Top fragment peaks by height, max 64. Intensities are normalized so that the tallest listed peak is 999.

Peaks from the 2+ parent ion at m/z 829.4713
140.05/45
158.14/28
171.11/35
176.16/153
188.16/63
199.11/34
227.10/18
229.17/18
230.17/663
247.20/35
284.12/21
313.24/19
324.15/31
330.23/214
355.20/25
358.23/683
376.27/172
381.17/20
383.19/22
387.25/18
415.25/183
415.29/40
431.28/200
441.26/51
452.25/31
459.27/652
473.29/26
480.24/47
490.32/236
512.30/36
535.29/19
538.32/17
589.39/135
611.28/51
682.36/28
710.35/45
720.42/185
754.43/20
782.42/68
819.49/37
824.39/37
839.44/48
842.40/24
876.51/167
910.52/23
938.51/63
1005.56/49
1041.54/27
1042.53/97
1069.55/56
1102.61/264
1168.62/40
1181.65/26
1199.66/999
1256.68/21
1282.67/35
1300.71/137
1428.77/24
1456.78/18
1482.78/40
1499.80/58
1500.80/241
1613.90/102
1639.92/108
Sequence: [+229.1629]-QTPPEGVMVNK[+229.1629] (confident)
Chemical formula: C67[13C]8H126N16[15N]2O21S; Monoisotopic mass: 1656.9275 Da; Mass error: +0.3 ppm; Explained intensity: 78%; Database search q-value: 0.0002
Matched peaks: {"int(TP-CO)": 171.11, "int(TP)": 199.11, "int(PE)": 227.10, "tag ion": 230.17, "int(PEG)": 284.12, "int(PPE)": 324.15, "a1": 330.23, "b1": 358.23, "y1": 376.27, "int(PPEG)": 381.17, "int(PEGV)": 383.19, "a2": 431.28, "b2-H2O": 441.26, "b2": 459.27, "y2-NH3": 473.29, "int(PPEGV)": 480.24, "y2": 490.32, "b3-H2O": 538.32, "y3": 589.39, "int(PPEGVM)": 611.28, "y4": 720.42, "a5": 754.43, "b5": 782.42, "y5": 819.49, "b6": 839.44, "y6": 876.51, "a7": 910.52, "b7": 938.51, "y7": 1005.56, "b8": 1069.55, "y8": 1102.61, "b9": 1168.62, "y9-H2O": 1181.65, "y9": 1199.66, "b10": 1282.67, "y10": 1300.71}

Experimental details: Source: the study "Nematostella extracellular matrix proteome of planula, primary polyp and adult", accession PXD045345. Sample: Nematostella vectensis. Conditions of this sample: material: decellularized mesoglea (extracellular matrix). The digest was prepared with trypsin. MS instrument: Q Exactive.